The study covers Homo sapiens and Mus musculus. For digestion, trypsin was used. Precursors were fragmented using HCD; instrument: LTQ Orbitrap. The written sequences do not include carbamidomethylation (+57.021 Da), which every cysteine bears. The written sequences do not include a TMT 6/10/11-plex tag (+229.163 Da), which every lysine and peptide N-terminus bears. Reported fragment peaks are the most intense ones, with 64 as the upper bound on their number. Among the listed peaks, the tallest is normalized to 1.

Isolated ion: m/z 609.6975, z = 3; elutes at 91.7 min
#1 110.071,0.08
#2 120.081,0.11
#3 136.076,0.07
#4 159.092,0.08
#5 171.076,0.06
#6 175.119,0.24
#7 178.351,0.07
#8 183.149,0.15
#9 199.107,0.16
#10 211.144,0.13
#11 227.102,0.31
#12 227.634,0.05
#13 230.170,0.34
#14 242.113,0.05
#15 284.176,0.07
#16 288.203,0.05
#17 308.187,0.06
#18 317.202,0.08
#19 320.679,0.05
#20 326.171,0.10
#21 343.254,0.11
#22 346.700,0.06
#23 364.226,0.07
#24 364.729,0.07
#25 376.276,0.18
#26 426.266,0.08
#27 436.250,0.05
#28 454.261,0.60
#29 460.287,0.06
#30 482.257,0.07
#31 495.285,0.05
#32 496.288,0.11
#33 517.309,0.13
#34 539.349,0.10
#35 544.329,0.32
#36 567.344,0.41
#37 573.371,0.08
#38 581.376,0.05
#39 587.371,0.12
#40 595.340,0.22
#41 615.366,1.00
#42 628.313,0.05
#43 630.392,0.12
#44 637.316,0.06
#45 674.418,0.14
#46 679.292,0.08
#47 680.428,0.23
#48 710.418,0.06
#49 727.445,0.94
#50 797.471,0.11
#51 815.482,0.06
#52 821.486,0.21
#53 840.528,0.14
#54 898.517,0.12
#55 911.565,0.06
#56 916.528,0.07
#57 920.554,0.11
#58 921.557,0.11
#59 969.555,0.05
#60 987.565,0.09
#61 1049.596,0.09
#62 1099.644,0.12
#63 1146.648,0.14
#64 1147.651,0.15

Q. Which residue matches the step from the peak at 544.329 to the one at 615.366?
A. For a gap of 71.037, the match is alanine (A), with residue mass 71.037.

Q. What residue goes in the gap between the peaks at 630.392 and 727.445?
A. The peaks are 97.053 apart, matching proline (P) with residue mass 97.053.

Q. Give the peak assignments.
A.
ion	m/z
y1 +R	175.12
y2 +L	288.20
y4 +TQ	517.31
y5 +L	630.39
y6 +P	727.45
y6^2+	364.23
y7 +L	840.53
y8 +A	911.57
y10 +ST	1099.64
b1 +L	343.25
b3 +SN	544.33
b4 +A	615.37
b6 +IS	815.48
b7 +T	916.53
b8 +A	987.57
y6-17	710.42
b6-18	797.47
b7-18	898.52
b8-18	969.56
a4	587.37
int(LP-28)	183.15
int(LP)	211.14
whole tag	230.17

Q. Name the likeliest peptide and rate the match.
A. LSNAISTALPLTQLR
How sure: 0.99

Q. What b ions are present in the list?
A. b1, b3, b4, b6, b7 and b8.